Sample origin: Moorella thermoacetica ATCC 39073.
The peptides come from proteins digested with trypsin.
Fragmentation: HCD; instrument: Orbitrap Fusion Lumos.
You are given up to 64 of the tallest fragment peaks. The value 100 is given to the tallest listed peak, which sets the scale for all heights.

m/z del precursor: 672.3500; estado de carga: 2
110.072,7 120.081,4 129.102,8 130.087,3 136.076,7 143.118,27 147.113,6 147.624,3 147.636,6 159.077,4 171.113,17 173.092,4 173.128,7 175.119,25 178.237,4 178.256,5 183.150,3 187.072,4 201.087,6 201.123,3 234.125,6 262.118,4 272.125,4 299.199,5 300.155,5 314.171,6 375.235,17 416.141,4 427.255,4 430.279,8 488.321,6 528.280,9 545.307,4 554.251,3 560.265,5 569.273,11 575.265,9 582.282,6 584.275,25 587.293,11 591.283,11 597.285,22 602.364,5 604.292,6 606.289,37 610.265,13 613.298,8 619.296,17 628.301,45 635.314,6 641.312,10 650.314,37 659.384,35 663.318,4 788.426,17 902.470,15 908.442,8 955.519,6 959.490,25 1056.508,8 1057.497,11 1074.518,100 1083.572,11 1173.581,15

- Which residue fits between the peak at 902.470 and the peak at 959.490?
  A residue mass of 57.021, that of glycine (G), matches the observed gap of 57.020.

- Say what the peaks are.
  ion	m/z
y1 +R	175.119
y3 +SI	375.235
y4 +I	488.321
y5 +N	602.364
y6 +G	659.384
y7 +E	788.426
y8 +N	902.470
y9 +G	959.490
y10 +N(+0.98)	1074.518
y11 +V	1173.581
y11++	587.293
b2 +GL	171.113
b11	1056.508
y10-NH3	1057.497
a2	143.118
internal-EG-CO	159.077
internal-IS-CO	173.128
internal-EG	187.072
internal-IS	201.123
internal-VN(+0.98)G	272.125
internal-N(+0.98)GNE	416.141

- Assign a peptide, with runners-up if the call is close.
  GLVN(+0.98)GNEGNISIR
How sure: 99%